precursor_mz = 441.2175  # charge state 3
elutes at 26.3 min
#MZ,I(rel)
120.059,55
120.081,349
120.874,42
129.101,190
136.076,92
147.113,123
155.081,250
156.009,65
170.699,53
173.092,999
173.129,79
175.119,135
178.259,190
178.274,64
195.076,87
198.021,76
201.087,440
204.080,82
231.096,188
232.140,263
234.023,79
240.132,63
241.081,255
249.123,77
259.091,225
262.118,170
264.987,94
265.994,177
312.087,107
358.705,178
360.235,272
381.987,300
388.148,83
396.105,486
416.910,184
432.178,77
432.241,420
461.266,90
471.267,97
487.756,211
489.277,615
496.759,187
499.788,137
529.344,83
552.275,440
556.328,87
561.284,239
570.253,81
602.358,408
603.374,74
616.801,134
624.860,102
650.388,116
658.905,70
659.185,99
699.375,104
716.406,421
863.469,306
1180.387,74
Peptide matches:
1) AEEEFNIEKGR: 99%
PTMs: none | Chemical formula: C56H88N16O21 | Bond coverage: 9 of 10 | Stretches of unproven order: A1-E2
Peak assignments:
175.119 y1 +R
232.140 y2 +G
360.235 y3 +K
489.277 y4 +E
602.358 y5 +I
716.406 y6 +N
358.705 y6++
863.469 y7 +F
432.241 y7++
496.759 y8++ +E
561.284 y9++ +E
201.087 b2 +AE
471.267 y4-H2O
699.375 y6-NH3
487.756 y8-H2O++
552.275 y9-H2O++
616.801 y10-H2O++
173.092 a2
231.096 int(EE-CO)
241.081 int(EE-H2O)
259.091 int(EE)
262.118 int(FN)
120.081 immonium F

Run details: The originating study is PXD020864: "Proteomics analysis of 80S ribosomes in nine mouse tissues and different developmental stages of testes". Sample from Mus musculus. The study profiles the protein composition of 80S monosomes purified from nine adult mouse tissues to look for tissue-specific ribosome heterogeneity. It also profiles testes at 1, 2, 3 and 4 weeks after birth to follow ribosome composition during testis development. 80S monosomes isolated; proteins extracted in urea buffer, trypsin digested, desalted on tC18 Sep-Pak; nanoLC (Easy-nLC 1200, PepMap C18 trap and 25 cm analytical column) coupled to Orbitrap Fusion Lumos. Recorded for this sample: material: brain; time: adult; extract: 80S ribosome (monosome) proteins. Proteins were subjected to digestion with trypsin. For these measurements the instrument was Orbitrap Fusion Lumos and fragmentation was done by HCD.